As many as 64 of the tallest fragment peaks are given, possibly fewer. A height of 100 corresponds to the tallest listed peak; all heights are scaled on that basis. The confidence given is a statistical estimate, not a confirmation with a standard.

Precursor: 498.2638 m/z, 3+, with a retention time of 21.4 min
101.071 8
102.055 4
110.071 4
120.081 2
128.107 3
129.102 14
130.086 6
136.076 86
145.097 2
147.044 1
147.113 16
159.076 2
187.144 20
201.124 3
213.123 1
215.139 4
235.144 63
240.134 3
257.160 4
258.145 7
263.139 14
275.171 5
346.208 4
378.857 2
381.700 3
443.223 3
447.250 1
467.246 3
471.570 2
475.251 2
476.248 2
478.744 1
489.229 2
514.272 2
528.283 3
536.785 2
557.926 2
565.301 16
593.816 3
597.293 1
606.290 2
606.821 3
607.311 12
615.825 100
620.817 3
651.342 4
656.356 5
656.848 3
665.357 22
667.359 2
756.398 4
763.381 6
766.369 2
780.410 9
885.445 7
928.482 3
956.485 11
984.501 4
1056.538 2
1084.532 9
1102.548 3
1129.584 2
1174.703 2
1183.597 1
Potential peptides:
#1 YVTGAQRLEEAQK: 0.99
Formula: C64H105N19O22; Theoretical neutral mass: 1491.7682 Da; Mass error: +0.9 ppm; Source protein: Centromere/kinetochore protein zw10 homolog (ZW10, O43264); Protein positions: 131-143; Measured neutral mass: 1491.770 Da; Residues whose order the peaks leave open: A5-E9
Ions assigned:
101.071 8 imm. Q
102.055 4 imm. E
110.071 4 unassigned
120.081 2 unassigned
128.107 3 unassigned
129.102 14 y1-H2O
130.086 6 y1-NH3
136.076 86 imm. Y
145.097 2 unassigned
147.044 1 unassigned
147.113 16 y1
159.076 2 TG internal
187.144 20 unassigned
201.124 3 VT internal
213.123 1 unassigned
215.139 4 unassigned
235.144 63 a2
240.134 3 unassigned
257.160 4 y2-H2O
258.145 7 y2-NH3
263.139 14 b2
275.171 5 y2
346.208 4 y3
378.857 2 unassigned
381.700 3 unassigned
443.223 3 unassigned
447.250 1 unassigned
467.246 3 unassigned
471.570 2 unassigned
475.251 2 y4
476.248 2 unassigned
478.744 1 unassigned
489.229 2 unassigned
514.272 2 unassigned
528.283 3 unassigned
536.785 2 y9^2
557.926 2 unassigned
565.301 16 y10^2
593.816 3 unassigned
597.293 1 unassigned
606.290 2 unassigned
606.821 3 y11-H2O^2
607.311 12 y11-NH3^2
615.825 100 y11^2
620.817 3 unassigned
651.342 4 unassigned
656.356 5 y12-H2O^2
656.848 3 y12-NH3^2
665.357 22 y12^2
667.359 2 unassigned
756.398 4 unassigned
763.381 6 unassigned
766.369 2 unassigned
780.410 9 unassigned
885.445 7 unassigned
928.482 3 unassigned
956.485 11 unassigned
984.501 4 y8-NH3
1056.538 2 unassigned
1084.532 9 unassigned
1102.548 3 unassigned
1129.584 2 y10
1174.703 2 unassigned
1183.597 1 unassigned

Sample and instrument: Material from Homo sapiens was analysed. Enzymatic digestion was performed using trypsin. The spectra were recorded with HCD fragmentation.